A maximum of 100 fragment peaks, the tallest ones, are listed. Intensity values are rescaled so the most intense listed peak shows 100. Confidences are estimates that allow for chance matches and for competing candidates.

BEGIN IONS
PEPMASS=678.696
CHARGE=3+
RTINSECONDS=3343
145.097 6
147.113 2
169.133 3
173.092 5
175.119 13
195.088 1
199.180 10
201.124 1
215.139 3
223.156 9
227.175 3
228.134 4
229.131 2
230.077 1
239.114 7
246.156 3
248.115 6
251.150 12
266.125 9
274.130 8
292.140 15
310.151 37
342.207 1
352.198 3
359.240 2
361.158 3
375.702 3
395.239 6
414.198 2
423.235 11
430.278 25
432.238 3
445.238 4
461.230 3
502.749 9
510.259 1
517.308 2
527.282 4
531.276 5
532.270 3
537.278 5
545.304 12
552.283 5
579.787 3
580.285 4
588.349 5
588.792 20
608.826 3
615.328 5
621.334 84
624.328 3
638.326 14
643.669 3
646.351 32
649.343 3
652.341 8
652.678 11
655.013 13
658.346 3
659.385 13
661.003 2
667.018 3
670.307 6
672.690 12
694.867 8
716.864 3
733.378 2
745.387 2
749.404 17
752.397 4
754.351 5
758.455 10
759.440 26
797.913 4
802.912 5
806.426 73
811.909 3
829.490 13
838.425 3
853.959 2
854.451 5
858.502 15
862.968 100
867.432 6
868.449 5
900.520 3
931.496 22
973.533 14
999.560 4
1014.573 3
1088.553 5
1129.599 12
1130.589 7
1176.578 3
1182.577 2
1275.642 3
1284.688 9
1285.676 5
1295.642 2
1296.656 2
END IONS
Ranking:
- ATHLNGRPVDDVLTDAIAR | 99%
Calculated monoisotopic mass: 2033.0654 Da
Share of listed intensity explained: 74%
Organism: Paracoccus denitrificans
Neutral mass: 2033.066 Da
Marked peaks:
  145.097 a2
  173.092 b2
  175.119 y1
  215.139 internal LT
  223.156 internal HL-CO
  228.134 internal LN
  229.131 y2-NH3
  239.114 internal TH
  246.156 y2
  251.150 internal HL
  292.140 b3-H2O
  310.151 b3
  352.198 internal THL
  359.240 y3
  375.702 b7++
  395.239 a4
  423.235 b4
  430.278 y4
  531.276 b10++
  537.278 b5
  545.304 y5
  579.787 b11-H2O++
  580.285 b11-H2O++ M+1
  588.792 b11++
  621.334 y17+++
  638.326 b12++
  646.351 y6
  655.013 y18+++
  672.690 prec-H2O+++
  694.867 b13++
  733.378 b7-NH3
  745.387 b14++
  749.404 y14++
  759.440 y7
  797.913 y15-NH3++
  802.912 b15++
  806.426 y15++
  838.425 b16++
  853.959 y16-H2O++
  854.451 y16-NH3++
  858.502 y8
  862.968 y16++
  931.496 y17++
  973.533 y9
  1088.553 y10
  1176.578 b11
  1275.642 b12
  1284.688 y12
Another precursor seems to contribute: IIDNAAVAAASLAR [z=2] - b2 227.175, y5 517.308, b5 527.282, y6 588.349, y7 659.385, y8 758.455, y9 829.490, y10 900.520, y11 1014.573, y12 1129.599

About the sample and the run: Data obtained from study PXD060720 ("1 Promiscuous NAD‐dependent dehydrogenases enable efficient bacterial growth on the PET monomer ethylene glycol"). Organism: Paracoccus denitrificans SD1. Conditions of this sample: material: cells. The digest was prepared with trypsin. Fragmentation by HCD; spectra measured on Orbitrap Exploris 480.